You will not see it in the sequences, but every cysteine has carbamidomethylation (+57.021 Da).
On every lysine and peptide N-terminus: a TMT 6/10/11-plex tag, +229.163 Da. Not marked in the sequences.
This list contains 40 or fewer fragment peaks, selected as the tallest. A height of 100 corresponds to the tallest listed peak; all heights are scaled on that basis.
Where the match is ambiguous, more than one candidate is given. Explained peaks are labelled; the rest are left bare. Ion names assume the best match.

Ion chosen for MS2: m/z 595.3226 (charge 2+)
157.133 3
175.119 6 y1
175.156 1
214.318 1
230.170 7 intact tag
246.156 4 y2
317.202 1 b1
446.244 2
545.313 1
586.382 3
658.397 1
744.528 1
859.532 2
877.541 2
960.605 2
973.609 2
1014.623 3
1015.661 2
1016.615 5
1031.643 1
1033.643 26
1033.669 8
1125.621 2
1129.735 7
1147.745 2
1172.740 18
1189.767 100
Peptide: SLEAAQDAR 0.90
Theoretical neutral mass: 1188.6302 Da
Precursor error: +0.4 ppm
Intensity explained: 9%
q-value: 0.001
Species: Homo sapiens
Neutral mass: 1188.631 Da
Order taken from the database: L2-D7

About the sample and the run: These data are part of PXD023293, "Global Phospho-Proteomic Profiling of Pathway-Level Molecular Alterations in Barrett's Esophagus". Origin (species): Homo sapiens. Experimental condition: material: esophageal biopsy; multiplexed: Barrett's esophagus, paired adjacent normal and non-Barrett's control biopsies. Digestion enzyme: trypsin. Measurements were performed with Q Exactive HF-X as the instrument. Where isotope peaks gave a fragment's charge, it was converted to its singly charged m/z.